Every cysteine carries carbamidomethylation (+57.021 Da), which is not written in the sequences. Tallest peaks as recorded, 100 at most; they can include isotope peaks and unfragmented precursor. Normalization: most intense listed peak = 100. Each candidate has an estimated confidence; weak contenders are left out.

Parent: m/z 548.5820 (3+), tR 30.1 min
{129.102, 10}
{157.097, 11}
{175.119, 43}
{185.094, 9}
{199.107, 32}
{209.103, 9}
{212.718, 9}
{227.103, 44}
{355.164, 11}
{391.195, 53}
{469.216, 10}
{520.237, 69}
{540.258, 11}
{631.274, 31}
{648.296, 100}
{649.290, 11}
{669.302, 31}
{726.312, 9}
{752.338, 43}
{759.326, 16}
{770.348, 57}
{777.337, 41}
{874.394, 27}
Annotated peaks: 175.119: y1+ +R, 391.195: y3+ +SE, 520.237: y4+ +E, 648.296: y5+ +Q, 777.337: y6+ +E, 874.394: y7+ +P, 185.094: b2+ +SP, 469.216: b4+ +FH, 540.258: b5+ +A, 669.302: b6+ +E, 770.348: b7+ +T, 631.274: y5-NH3+, 759.326: y6-H2O+, 752.338: b7-H2O+, 726.312: b13-H2O++, 157.097: a2+, 199.107: int. TP, 209.103: int. HA, 227.103: int. PE, 355.164: int. PEQ
Possible identities:
1. SPFHAETPEQESER (prob. 99%)
Mods: none | Precursor mass error: +1.1 ppm | Bonds covered: 10 of 13 | Stretches of unproven order: S1-P2, F3-H4, S12-E13

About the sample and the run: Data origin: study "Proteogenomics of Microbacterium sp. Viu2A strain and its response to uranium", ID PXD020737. This sample is of Microbacterium sp. origin. The enzyme used for digestion was trypsin. Mass spectrometer used: Q Exactive HF.